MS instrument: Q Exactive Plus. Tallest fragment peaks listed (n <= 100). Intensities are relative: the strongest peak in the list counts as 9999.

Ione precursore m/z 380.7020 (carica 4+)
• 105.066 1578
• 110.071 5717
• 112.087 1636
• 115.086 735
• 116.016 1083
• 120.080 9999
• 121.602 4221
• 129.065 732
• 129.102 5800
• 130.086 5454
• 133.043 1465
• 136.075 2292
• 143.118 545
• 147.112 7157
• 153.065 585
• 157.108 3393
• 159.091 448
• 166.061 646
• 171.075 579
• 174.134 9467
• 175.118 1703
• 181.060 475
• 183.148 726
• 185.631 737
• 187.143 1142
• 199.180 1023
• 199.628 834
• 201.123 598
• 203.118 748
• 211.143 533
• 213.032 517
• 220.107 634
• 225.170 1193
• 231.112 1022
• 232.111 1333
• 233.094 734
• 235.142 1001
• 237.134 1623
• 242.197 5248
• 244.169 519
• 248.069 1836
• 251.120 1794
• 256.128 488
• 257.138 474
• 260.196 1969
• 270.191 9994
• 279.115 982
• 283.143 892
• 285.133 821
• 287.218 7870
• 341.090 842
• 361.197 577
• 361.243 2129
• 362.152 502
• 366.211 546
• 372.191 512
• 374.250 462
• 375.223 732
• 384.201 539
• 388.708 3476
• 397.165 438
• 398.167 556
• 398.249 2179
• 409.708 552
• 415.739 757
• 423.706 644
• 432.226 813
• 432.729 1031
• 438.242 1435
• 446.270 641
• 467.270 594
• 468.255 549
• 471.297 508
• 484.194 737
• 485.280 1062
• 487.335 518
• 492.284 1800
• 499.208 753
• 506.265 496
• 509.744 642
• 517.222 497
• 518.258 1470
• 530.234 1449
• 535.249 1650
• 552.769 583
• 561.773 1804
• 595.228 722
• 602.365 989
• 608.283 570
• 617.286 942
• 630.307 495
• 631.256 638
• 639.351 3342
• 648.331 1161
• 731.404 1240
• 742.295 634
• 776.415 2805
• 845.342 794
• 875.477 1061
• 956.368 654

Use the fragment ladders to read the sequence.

Given a precursor m/z of 380.7020 and a charge of 4+, the neutral mass equals 1518.779 Da.

Reading the y ions from the C-terminus, with water plus a proton (19.018) as the start:
y1 147.112: +128.094 = K
y2 260.196: +113.084 = L/I
y3 361.243: +101.047 = T
y4 492.284: +131.041 = M
y5 639.351: +147.067 = F
y6 776.415: +137.064 = H
y7 875.477: +99.062 = V
From the last y ion up to MH+: 644.31 = an unresolved gap

b series, reading in from the N-terminus, initial value a proton (1.007):
b2 270.191: +269.184 = a gap that fits L/I + R (order open)
b3 398.249: +128.058 = Q
b4 485.280: +87.031 = S

The complement of y 875.477 lies 160.04 from b 485.280: C(+57.02)

These steps get as far as (269.184 Da)QSC[Carbamidomethyl]VHFMTLK, leaving the gaps open. L is written for L/I.

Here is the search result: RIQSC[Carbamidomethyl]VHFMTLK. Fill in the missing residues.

269.184: RI, 269.185 by calculation
The peptide's calculated mass is 1518.780 Da.

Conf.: 0.99
Peak identities: 110.071 is immonium H | 112.087 is immonium R-NH3 | 120.080 is immonium F | 129.102 is y1-H2O | 130.086 is y1-NH3 | 133.043 is immonium C(cam) | 147.112 is y1 | 199.628 is b3^2 | 233.094 is internal MT | 237.134 is internal VH | 242.197 is a2 | 248.069 is internal SC[Carbamidomethyl] | 251.120 is internal FM-CO | 257.138 is internal HF-CO | 260.196 is y2 | 270.191 is b2 | 279.115 is internal FM | 285.133 is internal HF | 361.243 is y3 | 384.201 is internal VHF | 388.708 is y6^2 | 397.165 is internal C[Carbamidomethyl]VH | 398.249 is b3 | 438.242 is y7^2 | 467.270 is b4-H2O | 468.255 is b4-NH3 | 484.194 is internal SC[Carbamidomethyl]VH | 485.280 is b4 | 492.284 is y4 | 509.744 is y8-NH3^2 | 517.222 is internal HFMT | 518.258 is y8^2 | 552.769 is y9-H2O^2 | 561.773 is y9^2 | 617.286 is y10-NH3^2 | 639.351 is y5 | 776.415 is y6 | 875.477 is y7